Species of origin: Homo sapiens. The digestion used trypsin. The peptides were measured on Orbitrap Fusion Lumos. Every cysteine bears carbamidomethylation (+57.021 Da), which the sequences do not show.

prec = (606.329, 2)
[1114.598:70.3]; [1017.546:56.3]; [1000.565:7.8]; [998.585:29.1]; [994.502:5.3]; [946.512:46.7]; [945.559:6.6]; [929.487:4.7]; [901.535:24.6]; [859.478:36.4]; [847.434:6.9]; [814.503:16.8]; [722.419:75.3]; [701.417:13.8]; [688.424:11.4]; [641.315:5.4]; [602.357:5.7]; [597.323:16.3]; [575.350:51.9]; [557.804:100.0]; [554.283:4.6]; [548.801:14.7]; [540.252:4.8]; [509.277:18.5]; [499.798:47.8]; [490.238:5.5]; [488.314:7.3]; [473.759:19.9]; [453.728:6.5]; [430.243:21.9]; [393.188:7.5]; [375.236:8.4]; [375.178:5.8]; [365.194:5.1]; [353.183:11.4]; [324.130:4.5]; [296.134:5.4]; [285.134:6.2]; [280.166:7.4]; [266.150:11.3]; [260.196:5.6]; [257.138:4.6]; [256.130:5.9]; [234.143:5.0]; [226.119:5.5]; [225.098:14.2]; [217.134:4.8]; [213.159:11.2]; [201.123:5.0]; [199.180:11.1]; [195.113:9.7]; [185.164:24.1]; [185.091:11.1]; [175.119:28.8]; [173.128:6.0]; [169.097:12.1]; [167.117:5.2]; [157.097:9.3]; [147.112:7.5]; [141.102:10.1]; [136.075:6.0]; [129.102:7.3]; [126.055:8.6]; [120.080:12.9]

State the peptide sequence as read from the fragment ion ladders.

From precursor m/z 606.329 and charge 2+, the neutral mass comes to 1210.643 Da.

y ladder as read from the C-terminus, with water plus a proton (19.018) as the base:
y1 175.119: +156.101 = R
y3 375.236: +200.117 = possibly L/I + S, or T + V (order not shown)
y4 488.314: +113.078 = L/I
y5 575.350: +87.036 = S
y6 722.419: +147.069 = F
y7 859.478: +137.059 = H
y8 946.512: +87.034 = S
y9 1017.546: +71.034 = A
y10 1114.598: +97.052 = P
Whole peptide (MH+) minus the last y ion: 97.05 = P

From a start of one proton (1.007), the b ions read from the N-terminal end:
b2 195.113: +194.106 = a mass that would fit P + P
b3 266.150: +71.037 = A
b4 353.183: +87.033 = S
b5 490.238: +137.055 = H

Together the steps give PPASHFSL[gap 200.117]R, with each open stretch written as its mass. Read L as L or I.

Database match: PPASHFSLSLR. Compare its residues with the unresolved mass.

SL weighs 200.116, for the gap of 200.117.
Its calculated mass is 1210.646 Da, and the precursor gives 1210.643.

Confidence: firm, 99%
Ions assigned: 557.804 y10++ | 722.419 y6 | 1114.598 y10 | 1017.546 y9 | 575.350 y5 | 946.512 y8 | 859.478 y7 | 175.119 y1 | 430.243 y7++ | 473.759 y8++ | 509.277 y9++ | 597.323 p-H2O++ | 548.801 y10-H2O++ | 225.098 internal SH | 120.080 immonium F | 169.097 internal PA | 353.183 b4 | 266.150 b3 | 141.102 internal PA-CO | 195.113 b2 | 375.236 y3 | 393.188 internal PASH | 488.314 y4 | 453.728 b9-H2O++ | 285.134 internal HF | 173.128 internal SL-CO | 256.130 internal PAS | 490.238 b5 | 296.134 internal ASH | 167.117 a2 | 201.123 internal SL | 540.252 internal PASHF | 929.487 y8-NH3 | 257.138 internal HF-CO